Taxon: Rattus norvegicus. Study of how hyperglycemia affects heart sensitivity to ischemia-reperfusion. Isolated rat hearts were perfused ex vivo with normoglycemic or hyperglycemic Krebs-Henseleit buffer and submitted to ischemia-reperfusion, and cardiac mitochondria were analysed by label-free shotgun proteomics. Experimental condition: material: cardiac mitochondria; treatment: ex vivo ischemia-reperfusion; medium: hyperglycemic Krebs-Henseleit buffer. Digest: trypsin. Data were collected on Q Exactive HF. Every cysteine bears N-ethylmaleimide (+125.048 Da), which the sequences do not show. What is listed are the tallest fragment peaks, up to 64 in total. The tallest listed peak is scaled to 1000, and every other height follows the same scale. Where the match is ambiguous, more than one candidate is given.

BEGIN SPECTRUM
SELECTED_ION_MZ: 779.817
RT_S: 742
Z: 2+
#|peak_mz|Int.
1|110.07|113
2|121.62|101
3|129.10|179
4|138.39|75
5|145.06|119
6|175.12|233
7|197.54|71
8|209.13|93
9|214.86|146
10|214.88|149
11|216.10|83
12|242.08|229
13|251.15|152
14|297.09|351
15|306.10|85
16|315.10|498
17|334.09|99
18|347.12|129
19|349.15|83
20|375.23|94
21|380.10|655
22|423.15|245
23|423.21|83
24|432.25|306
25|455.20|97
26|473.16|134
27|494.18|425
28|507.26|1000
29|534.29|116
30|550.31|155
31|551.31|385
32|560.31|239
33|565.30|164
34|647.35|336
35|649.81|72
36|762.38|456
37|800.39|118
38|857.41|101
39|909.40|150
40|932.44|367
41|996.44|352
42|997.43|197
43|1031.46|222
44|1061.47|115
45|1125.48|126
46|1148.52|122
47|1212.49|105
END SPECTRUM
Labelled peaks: 762.38 y8, 932.44 y10-64, 996.44 y10, 647.35 y7, 432.25 y4, 560.31 y6, 175.12 y1, 242.08 b3-18, 909.40 y9, 347.12 b4, 1125.48 y11, 1148.52 y12-64, 145.06 b2, 1212.49 y12, 455.20 y9^2, 375.23 y3, 216.10 SGA internal
Candidate: GSDSSESM(+15.99)DSGAGSIR
ID confidence: 0.99
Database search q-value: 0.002; Precursor neutral mass: 1557.619 Da; Termini: one end was not made by the enzyme